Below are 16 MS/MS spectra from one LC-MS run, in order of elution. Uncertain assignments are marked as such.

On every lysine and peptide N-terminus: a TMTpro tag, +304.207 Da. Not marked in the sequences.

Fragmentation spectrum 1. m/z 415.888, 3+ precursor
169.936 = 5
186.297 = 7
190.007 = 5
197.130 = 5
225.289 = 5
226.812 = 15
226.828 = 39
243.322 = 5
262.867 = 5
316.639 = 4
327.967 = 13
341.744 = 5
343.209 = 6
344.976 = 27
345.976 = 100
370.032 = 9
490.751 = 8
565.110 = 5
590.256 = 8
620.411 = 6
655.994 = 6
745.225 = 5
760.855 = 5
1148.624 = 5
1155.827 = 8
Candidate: unknown

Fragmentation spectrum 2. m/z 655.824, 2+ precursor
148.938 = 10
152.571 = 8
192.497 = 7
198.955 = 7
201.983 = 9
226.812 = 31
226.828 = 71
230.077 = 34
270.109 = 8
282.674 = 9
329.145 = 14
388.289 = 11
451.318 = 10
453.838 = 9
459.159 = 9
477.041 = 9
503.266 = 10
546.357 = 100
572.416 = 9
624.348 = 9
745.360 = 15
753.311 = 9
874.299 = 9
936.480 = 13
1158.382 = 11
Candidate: no confident match

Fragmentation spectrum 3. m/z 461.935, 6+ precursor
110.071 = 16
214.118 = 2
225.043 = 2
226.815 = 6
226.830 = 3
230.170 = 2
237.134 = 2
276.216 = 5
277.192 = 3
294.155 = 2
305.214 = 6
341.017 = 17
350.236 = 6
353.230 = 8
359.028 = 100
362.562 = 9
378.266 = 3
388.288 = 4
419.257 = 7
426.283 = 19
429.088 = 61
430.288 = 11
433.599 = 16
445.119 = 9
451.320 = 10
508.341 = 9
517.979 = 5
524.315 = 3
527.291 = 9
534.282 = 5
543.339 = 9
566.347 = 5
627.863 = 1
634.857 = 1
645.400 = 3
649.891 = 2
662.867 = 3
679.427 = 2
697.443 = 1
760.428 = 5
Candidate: unknown

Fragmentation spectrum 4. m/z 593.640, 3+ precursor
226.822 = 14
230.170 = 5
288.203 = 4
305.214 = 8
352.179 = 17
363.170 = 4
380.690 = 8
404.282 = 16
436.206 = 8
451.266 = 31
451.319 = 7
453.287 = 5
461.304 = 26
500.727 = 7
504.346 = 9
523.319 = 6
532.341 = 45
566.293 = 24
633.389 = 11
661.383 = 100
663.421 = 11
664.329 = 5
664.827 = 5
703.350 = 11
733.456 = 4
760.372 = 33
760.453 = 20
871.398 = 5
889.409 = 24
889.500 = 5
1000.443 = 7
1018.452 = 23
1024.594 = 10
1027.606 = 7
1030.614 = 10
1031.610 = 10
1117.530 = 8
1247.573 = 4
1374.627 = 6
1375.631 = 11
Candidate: no reliable match

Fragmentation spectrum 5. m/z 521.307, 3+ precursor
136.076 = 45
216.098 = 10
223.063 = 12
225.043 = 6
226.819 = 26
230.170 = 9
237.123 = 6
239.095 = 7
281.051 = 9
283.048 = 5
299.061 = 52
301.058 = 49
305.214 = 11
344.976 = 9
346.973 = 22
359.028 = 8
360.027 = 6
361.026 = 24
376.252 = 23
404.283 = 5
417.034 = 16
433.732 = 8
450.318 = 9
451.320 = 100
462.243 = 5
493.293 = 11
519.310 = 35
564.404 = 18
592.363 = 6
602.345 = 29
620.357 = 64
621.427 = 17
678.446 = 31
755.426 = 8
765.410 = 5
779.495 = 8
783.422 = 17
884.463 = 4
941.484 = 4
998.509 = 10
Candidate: no peptide assigned

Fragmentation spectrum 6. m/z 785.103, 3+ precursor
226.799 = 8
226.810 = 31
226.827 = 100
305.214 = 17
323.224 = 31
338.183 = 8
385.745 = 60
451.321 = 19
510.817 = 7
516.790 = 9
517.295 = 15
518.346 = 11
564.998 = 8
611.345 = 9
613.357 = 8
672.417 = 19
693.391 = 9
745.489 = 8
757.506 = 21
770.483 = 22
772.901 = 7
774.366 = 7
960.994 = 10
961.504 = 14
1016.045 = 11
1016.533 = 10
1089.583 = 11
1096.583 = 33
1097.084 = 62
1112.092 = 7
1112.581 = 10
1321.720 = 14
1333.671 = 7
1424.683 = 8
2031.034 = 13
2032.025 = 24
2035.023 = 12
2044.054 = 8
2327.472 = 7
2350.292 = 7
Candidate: unassigned

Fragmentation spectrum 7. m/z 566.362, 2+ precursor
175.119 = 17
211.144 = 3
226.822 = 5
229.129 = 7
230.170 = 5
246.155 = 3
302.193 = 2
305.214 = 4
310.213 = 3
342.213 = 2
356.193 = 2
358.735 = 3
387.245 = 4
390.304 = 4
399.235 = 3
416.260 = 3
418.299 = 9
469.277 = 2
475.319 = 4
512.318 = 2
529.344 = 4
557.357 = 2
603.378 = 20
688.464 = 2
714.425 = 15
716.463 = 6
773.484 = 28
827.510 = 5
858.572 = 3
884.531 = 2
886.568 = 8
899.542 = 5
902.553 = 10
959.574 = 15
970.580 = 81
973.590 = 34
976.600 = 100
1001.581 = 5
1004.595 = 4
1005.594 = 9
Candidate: LGQLGIAR
Estimated probability: 0.98
Modified residues: only the fixed ones; Formula: C44[13C]7H91N13[15N]2O13; Bond coverage: 7 of 7; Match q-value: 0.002; From protein: Peptidase, M16 family (Bd1078, Q6MNZ4); Location: 290-297; Order not fixed by the main ion series: none
Annotated peaks: [(773.48, "b_5"), (603.38, "b_3"), (175.12, "y_1"), (714.43, "y_7"), (418.30, "b_1"), (886.57, "b_6"), (229.13, "y_2-NH3"), (716.46, "b_4"), (305.21, "tag ion"), (475.32, "b_2"), (390.30, "a_1"), (529.34, "y_5"), (858.57, "a_6"), (416.26, "y_4"), (246.16, "y_2"), (399.24, "y_4-NH3"), (512.32, "y_5-NH3"), (688.46, "a_4"), (557.36, "prec-H2O²⁺"), (356.19, "GQLG internal"), (342.21, "y_3-NH3")]

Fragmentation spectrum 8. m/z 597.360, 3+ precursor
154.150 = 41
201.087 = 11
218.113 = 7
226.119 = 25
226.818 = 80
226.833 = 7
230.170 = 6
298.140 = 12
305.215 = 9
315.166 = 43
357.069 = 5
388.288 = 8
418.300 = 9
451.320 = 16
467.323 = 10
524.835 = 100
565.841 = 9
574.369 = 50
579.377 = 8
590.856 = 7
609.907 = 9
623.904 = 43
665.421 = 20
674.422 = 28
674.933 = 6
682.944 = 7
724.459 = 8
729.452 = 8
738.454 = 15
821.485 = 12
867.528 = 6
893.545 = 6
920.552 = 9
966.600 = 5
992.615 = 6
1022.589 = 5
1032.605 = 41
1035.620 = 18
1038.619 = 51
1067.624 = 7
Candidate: none found

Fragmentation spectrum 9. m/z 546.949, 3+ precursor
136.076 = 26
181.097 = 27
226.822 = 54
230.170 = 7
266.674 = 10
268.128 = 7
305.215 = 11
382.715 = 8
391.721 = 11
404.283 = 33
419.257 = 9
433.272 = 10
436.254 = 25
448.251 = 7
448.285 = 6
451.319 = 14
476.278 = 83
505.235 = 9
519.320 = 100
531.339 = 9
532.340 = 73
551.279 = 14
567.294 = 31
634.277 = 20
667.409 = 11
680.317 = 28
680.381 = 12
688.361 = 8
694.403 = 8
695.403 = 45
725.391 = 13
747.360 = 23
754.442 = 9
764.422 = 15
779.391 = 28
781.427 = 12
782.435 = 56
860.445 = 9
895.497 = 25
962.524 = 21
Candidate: MDEVLLEENSR
Estimated probability: 0.99
Modified residues: only the fixed ones; Formula: C62[13C]7H116N16[15N]2O25S; Bond coverage: 7 of 10; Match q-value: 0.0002; From protein: Putative adventurous gliding motility protein R (aglR, Q6MQP0); Location: 126-136; Order not fixed by the main ion series: E8-R11
Annotated peaks: [(779.39, "b_4"), (680.32, "b_3"), (436.25, "b_1"), (747.36, "y_6"), (634.28, "y_5"), (551.28, "b_2"), (305.22, "tag ion"), (860.45, "y_7"), (505.24, "y_4")]

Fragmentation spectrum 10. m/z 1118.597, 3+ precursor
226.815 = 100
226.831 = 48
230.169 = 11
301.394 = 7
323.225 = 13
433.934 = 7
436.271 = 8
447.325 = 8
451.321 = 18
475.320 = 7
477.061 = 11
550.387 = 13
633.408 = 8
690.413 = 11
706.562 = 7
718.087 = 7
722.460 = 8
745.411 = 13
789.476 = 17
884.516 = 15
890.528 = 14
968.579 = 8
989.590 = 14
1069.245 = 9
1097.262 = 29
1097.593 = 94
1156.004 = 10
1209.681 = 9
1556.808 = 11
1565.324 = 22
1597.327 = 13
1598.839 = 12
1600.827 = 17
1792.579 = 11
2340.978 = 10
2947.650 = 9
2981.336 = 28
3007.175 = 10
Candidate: none found

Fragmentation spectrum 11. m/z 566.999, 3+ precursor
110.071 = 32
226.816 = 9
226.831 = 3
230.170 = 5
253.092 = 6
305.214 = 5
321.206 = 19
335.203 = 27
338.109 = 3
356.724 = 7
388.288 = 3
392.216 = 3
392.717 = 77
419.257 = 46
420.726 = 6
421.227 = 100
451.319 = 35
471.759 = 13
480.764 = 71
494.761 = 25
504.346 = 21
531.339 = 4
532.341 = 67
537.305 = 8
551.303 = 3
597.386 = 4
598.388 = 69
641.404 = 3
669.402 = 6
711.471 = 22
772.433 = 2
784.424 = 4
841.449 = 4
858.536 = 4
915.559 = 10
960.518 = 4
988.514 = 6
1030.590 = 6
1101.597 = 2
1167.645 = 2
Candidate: NIHDGFIFK
Estimated probability: 0.99
Modified residues: only the fixed ones; Formula: C68[13C]14H125N15[15N]4O19; Bond coverage: 8 of 8; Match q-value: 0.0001; From protein: Phospholipase D family protein (Bd1516, Q6MMV7); Location: 475-483; Order not fixed by the main ion series: none
Annotated peaks: [(421.23, "b_5²⁺"), (392.72, "b_4²⁺"), (598.39, "y_2"), (532.34, "b_2"), (419.26, "b_1"), (451.32, "y_1"), (110.07, "imm H"), (335.20, "b_3²⁺"), (494.76, "b_6²⁺"), (711.47, "y_3"), (504.35, "a_2"), (915.56, "y_5"), (669.40, "b_3"), (253.09, "HD internal"), (988.51, "b_6"), (1030.59, "y_6"), (305.21, "tag ion"), (960.52, "a_6"), (841.45, "b_5"), (858.54, "y_4"), (784.42, "b_4"), (641.40, "a_3"), (551.30, "b_7²⁺"), (1167.65, "y_7"), (1101.60, "b_7")]

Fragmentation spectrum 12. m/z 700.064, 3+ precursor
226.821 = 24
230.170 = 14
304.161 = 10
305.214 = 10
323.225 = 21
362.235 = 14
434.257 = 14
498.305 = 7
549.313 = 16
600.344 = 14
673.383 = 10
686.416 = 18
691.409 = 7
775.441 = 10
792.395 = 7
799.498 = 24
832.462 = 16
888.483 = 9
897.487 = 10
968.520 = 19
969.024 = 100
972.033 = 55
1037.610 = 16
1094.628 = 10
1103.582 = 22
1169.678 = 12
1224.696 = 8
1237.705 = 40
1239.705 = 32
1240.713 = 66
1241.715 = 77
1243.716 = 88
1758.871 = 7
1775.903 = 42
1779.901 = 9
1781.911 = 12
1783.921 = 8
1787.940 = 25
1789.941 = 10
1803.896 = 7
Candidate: NWRLEESDIISK
Estimated probability: 0.20
Competing matches: EIEVVYEMPRPK (0.10); ELEVVYEMPRPK (0.10); something else (0.60)
Annotated peaks under the best match: [(305.21, "tag ion")]
Apparently also in the isolation window: GPLNLPNLTR (2+), giving y_5 600.34, b_4 686.42, b_5 799.50, y_9 1037.61

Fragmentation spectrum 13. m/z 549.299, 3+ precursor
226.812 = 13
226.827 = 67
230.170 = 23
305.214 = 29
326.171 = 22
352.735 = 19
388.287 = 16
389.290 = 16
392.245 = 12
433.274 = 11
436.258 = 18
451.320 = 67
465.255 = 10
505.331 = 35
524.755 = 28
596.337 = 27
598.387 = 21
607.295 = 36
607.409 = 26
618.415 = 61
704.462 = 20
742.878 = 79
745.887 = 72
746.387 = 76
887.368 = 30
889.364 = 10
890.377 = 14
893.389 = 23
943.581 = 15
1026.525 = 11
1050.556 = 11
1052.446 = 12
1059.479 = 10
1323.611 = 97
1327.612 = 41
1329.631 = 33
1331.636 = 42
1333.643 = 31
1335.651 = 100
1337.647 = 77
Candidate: no peptide assigned

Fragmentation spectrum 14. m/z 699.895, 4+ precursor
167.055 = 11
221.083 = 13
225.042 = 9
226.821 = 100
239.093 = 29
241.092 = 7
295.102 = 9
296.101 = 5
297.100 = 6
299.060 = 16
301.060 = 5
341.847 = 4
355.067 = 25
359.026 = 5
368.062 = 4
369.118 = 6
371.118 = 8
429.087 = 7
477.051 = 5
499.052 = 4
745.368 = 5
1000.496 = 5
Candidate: no reliable match

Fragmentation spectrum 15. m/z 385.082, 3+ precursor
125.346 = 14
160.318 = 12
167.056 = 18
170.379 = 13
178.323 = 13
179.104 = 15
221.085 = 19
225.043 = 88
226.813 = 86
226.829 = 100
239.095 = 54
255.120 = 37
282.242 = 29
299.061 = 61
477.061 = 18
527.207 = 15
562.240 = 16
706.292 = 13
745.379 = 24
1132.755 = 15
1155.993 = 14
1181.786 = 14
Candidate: no confident match

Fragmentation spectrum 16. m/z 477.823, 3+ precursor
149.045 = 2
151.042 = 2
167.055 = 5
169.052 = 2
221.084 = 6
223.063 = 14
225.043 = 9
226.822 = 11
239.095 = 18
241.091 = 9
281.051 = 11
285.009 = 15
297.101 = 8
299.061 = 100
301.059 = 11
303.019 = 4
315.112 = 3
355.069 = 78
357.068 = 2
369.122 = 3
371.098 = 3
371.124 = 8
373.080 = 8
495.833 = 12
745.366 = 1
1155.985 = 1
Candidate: no reliable match

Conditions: Taxon: Bdellovibrio bacteriovorus HD100. Experimental condition: strain: HD100 and K-12 MG1655; material: cell pellet; genotype: wild type; medium: Ca/HEPES buffer. The proteins were cleaved with trypsin. Instrument for these spectra: Orbitrap Fusion Lumos.